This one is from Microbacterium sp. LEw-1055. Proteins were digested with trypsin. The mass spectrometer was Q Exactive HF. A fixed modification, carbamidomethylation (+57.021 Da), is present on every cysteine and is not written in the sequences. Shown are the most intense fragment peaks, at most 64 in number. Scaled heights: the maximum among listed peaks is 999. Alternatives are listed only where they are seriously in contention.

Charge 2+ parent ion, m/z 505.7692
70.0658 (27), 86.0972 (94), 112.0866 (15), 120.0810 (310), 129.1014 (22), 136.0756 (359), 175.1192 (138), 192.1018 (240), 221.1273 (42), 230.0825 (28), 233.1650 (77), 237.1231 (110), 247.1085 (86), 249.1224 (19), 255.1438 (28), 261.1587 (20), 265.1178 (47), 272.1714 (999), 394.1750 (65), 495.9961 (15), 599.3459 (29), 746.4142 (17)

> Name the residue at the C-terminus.
R (arginine).

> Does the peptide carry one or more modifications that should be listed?
No modifications to list.

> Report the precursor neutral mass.
Result 1009.524 Da; calc: (m/z − 1.00728) × 2.

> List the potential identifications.
* YTFLVDPR [0.95]

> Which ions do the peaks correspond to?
{"imm P": 70.0658, "imm L/I": 86.0972, "imm R-NH3": 112.0866, "imm F": 120.0810, "imm Y": 136.0756, "y1": 175.1192, "internal TF-CO": 221.1273, "internal FL-CO": 233.1650, "a2": 237.1231, "b2-H2O": 247.1085, "internal TF": 249.1224, "y2-NH3": 255.1438, "internal FL": 261.1587, "b2": 265.1178, "y2": 272.1714, "b3-H2O": 394.1750, "y5": 599.3459, "y6": 746.4142}